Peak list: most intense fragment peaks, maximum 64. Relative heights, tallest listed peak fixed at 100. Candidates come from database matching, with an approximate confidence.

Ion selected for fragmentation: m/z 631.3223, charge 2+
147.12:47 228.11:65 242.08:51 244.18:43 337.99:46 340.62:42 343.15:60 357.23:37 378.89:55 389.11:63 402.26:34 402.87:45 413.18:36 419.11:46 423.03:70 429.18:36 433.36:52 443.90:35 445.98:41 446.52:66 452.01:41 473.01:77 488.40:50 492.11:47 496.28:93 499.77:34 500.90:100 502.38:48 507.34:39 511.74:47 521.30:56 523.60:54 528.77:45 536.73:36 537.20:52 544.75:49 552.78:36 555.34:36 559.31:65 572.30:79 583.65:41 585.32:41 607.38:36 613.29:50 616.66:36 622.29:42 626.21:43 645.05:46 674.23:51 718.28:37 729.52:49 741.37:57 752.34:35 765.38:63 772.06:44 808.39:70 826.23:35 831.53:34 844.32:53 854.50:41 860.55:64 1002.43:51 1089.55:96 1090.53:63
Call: ATSSADINLGANK 99%
Precursor mass error: -0.7 ppm
Intensity explained: 17%
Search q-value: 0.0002
From protein: Uncharacterized protein (Tery_3829, Q10Y02)
Organism: Trichodesmium erythraeum
Measured neutral mass: 1260.630 Da
Stretches of unproven order: A1-T2, S4-A5, I7-N8, G10-N12
Fragment annotation:
147.12  y1+
389.11  y4+
502.38  y5+
729.52  y7+
844.32  y8+
1002.43  y10+
1089.55  y11+
242.08  b3-H2O+
622.29  precursor-H2O++
1090.53  y11+ M+1

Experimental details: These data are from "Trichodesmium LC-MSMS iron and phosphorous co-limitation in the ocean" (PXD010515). Taxon: Trichodesmium erythraeum IMS101. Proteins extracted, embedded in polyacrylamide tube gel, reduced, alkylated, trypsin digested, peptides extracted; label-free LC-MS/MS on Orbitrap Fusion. Conditions of this sample: strain: IMS101. The peptides result from digestion with trypsin. Acquisition was done on Orbitrap Fusion. Fragment m/z values are accurate only to about 0.5.